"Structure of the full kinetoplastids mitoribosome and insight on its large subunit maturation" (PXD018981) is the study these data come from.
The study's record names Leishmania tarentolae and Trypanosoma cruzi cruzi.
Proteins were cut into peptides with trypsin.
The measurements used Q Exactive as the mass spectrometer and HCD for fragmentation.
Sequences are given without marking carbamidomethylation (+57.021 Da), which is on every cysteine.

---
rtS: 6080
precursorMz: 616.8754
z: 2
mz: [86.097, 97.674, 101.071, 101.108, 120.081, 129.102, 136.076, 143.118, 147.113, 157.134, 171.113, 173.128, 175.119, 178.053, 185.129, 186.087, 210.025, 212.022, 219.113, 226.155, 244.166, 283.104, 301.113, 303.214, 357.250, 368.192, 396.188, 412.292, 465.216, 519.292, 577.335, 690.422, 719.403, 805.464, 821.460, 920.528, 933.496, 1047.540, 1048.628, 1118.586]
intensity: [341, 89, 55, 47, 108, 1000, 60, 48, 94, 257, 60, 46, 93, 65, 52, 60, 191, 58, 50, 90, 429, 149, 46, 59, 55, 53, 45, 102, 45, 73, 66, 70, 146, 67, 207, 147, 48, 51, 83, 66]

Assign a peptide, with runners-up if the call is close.
AIKVMLGYLPK
ID confidence: near certain, 99%

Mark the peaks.
147.113 y1
244.166 y2
357.250 y3
577.335 y5
690.422 y6
821.460 y7
920.528 y8
1048.628 y9
185.129 b2
412.292 b4
129.102 y1-18
226.155 y2-18
157.134 a2
143.118 int(LG-28)
171.113 int(LG)
465.216 int(MLGY)
86.097 imm(L/I)
101.108 imm(K)
136.076 imm(Y)
Probably mixed in: QGNLFAVANDVTVSEKR, 3+, precursor 616.66. Ions: y1 175.119, b2 186.087, y2 303.214, y4 519.292, y6 719.403, y8 933.496, y9 1047.540, y10 1118.586